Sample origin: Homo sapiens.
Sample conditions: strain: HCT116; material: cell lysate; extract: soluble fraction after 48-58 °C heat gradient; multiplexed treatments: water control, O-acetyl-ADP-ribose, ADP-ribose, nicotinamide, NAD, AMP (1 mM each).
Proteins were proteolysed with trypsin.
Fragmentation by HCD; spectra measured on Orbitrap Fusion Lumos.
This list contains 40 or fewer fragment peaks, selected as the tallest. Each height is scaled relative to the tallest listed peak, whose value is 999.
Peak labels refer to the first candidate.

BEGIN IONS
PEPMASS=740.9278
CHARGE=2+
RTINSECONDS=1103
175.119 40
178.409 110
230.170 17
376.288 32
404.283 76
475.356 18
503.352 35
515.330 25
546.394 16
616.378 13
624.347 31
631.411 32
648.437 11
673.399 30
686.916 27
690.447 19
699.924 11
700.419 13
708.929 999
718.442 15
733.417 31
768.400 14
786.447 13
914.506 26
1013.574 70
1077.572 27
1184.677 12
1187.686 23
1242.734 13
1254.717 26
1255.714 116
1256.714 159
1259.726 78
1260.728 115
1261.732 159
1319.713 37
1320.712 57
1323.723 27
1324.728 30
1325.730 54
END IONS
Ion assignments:
y1 +R 175.119
y4 +QLV 515.330
y5 +T 616.378
y9 1077.572
b1 +[TMTpro]-V 404.283
b2 +V 503.352
b3 +Q 631.411
b4 +S 718.442
y7-64 786.447
y8-64 914.506
y9-64 1013.574
b9-64 1242.734
a1 376.288
a2 475.356
a4 690.447
parent-64^2 708.929
Best match: [TMTpro]-VVQSM[Oxidation]TQLVR
How sure: 0.90
Other candidates: n/a
Mods: a TMTpro tag on the N-terminus and oxidation on M5
Precursor mass error: +0.4 ppm
Intensity explained: 55%
Bonds covered: 7 of 9
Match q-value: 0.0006
Source protein: (E3-independent) E2 ubiquitin-conjugating enzyme (UBE2O, Q9C0C9)
Species: Homo sapiens
Residues whose order the peaks leave open: Q7-V9